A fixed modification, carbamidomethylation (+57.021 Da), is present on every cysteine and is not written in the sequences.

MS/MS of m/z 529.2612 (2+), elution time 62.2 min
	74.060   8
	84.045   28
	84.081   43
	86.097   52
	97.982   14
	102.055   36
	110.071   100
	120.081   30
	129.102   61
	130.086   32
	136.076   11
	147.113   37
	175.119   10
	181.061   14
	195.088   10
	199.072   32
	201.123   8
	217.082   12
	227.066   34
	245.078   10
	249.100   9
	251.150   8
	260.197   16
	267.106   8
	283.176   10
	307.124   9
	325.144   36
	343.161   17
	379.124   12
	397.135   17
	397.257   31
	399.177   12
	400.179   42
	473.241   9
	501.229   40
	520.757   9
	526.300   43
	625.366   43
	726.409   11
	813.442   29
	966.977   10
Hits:
- EDSTVEHIK	99%
Modifications: none
Monoisotopic mass: 1056.5088 Da
Error: -0.9 ppm
Share of listed intensity explained: 67%
Cleavages seen: 7 of 8
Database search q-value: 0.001
Measured neutral mass: 1056.508 Da
Residues whose order the peaks leave open: E1-D2
Assignments: 147.113 y1; 260.197 y2; 397.257 y3; 526.300 y4; 625.366 y5; 726.409 y6; 813.442 y7; 245.078 b2; 129.102 y1-H2O; 130.086 y1-NH3; 227.066 b2-H2O; 102.055 a1; 217.082 a2; 520.757 prec-NH3^2+; 201.123 int. TV; 249.100 int. EH-H2O; 251.150 int. HI; 267.106 int. EH; 74.060 imm(T); 84.045 imm(E-H2O); 84.081 imm(K-NH3); 86.097 imm(L/I); 110.071 imm(H)

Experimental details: Sample origin: Caenorhabditis elegans. Conditions of this sample: material: whole animals, neuronal proteins labelled by TurboID; genotype: pkc-1(nj3) loss of function; pan-neuronal TurboID; time: young adult; extract: streptavidin-enriched proteins, total peptides. For digestion, trypsin was used. Mass spectrometer Q Exactive HF, fragmentation HCD.